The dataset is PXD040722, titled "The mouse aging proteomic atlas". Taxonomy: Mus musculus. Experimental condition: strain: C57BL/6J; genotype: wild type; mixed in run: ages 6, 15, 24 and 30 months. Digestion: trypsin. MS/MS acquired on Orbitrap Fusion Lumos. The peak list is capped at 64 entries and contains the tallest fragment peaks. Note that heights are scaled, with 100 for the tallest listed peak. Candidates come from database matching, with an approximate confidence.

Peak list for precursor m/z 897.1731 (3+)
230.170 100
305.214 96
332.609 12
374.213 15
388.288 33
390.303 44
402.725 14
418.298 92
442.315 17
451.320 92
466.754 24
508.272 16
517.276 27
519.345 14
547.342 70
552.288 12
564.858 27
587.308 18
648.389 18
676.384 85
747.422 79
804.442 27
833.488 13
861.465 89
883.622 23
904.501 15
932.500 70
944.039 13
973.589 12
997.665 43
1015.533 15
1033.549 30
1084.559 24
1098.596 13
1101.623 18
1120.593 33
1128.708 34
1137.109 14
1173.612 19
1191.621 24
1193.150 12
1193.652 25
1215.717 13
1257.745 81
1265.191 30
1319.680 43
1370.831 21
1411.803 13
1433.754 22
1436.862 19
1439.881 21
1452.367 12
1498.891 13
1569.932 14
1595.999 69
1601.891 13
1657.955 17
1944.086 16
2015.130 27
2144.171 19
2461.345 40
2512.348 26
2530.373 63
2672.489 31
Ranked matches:
- [TMTpro]-LEEAGGATSAQIEMNK[TMTpro]K[TMTpro] (confidence 99%)
PTMs: a TMTpro tag on the N-terminus, a TMTpro tag on K16 and a TMTpro tag on K17; Monoisotopic mass: 2688.4938 Da; Matched intensity: 57%; Bond coverage: 16 of 16; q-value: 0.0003; Stretches of unproven order: none
Peak identities: 305.214: cleaved tag | 390.303: a1 | 418.298: b1 | 442.315: y2^2+ | 451.320: y1 | 519.345: a2 | 547.342: b2 | 564.858: y4^2+ | 648.389: a3 | 676.384: b3 | 747.422: b4 | 804.442: b5 | 861.465: b6 | 883.622: y2 | 904.501: a7 | 932.500: b7 | 997.665: y3 | 1015.533: b8-H2O | 1033.549: b8 | 1128.708: y4 | 1173.612: b10-H2O | 1191.621: b10 | 1257.745: y5 | 1319.680: b11 | 1370.831: y6 | 1498.891: y7 | 1569.932: y8